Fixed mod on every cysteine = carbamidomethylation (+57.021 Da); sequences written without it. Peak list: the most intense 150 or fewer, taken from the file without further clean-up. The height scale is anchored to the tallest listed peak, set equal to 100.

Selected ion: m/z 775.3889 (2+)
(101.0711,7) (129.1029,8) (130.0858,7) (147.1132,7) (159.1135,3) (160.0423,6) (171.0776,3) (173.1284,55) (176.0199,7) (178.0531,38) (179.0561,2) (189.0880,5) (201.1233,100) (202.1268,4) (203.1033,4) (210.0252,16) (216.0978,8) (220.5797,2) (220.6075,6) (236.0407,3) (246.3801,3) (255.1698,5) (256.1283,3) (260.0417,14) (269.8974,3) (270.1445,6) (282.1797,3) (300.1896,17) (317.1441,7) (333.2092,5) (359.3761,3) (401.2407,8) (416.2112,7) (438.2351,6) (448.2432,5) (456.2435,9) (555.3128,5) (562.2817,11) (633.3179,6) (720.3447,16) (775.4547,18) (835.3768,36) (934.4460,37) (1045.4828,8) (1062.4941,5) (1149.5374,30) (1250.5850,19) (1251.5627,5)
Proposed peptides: {"SLVTSQVDSANDSVK": 0.99}
PTMs: none | Monoisotopic mass: 1548.7631 Da | Error: +0.1 ppm | Explained intensity: 72% | Cleavages seen: 12 of 14 | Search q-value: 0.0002 | Neutral mass: 1548.763 Da | Stretches of unproven order: S1-L2, S13-V14
Fragment ions:
mz,ion
101.0711,imm. Q
129.1029,y1-H2O+
130.0858,y1-NH3+
147.1132,y1+
171.0776,int. TS-H2O
173.1284,a2+
189.0880,int. TS
201.1233,b2+
202.1268,b2+ isotope
216.0978,int. SQ
282.1797,b3-H2O+
300.1896,b3+
317.1441,int. TSQ
333.2092,y3+
401.2407,b4+
416.2112,int. VTSQ
448.2432,y4+
562.2817,y5+
633.3179,y6+
720.3447,y7+
835.3768,y8+
934.4460,y9+
1045.4828,y10-NH3+
1062.4941,y10+
1149.5374,y11+
1250.5850,y12+

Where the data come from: Protein digestion was performed with trypsin. The mass spectrometer was Orbitrap Fusion. Fragment m/z values are singly charged equivalents where a charge could be assigned, and as recorded otherwise.